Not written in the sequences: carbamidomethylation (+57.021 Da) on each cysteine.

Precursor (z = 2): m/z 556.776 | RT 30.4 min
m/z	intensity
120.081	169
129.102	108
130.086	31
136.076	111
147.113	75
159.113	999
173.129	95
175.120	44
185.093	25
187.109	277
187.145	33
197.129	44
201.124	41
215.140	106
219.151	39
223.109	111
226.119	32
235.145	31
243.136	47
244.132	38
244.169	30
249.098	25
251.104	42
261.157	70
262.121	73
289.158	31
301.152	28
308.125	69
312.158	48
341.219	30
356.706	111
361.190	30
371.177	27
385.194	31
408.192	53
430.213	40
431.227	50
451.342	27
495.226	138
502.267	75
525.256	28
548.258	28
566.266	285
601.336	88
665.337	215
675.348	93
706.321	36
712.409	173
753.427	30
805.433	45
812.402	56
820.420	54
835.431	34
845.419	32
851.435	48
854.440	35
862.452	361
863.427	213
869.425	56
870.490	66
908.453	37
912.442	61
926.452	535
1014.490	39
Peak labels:
- y1 +K, 147.11
- y2 +N, 261.16
- y3 +M(ox), 408.19
- y4 +S, 495.23
- y5 +A, 566.27
- y6 +V, 665.34
- y7 +F, 812.40
- y8 +G, 869.43
- y9 +G, 926.45
- b2 +SV, 187.11
- b3 +G, 244.13
- b4 +G, 301.15
- y1-H2O, 129.10
- y1-NH3, 130.09
- y4-CH4SO, 431.23
- y5-CH4SO, 502.27
- y6-CH4SO, 601.34
- y9-CH4SO, 862.45
- b3-H2O, 226.12
- b5-H2O, 430.21
- a2, 159.11
- p-NH3 2+, 548.26
- internal-GGF, 262.12
- internal-VGGF, 361.19
- imm F, 120.08
Sequence: SVGGFVASM(ox)NK
Match confidence: near certain, 99%
Competing matches: none close
Calculated monoisotopic mass: 1111.5332 Da | Matched intensity: 64% | Bonds covered: 9 of 10 | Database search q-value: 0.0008 | Order not fixed by the main ion series: S1-V2

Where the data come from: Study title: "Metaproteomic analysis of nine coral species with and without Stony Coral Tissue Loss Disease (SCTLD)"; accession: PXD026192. Peptides were produced with trypsin as the protease. Instrument | Orbitrap Fusion Lumos.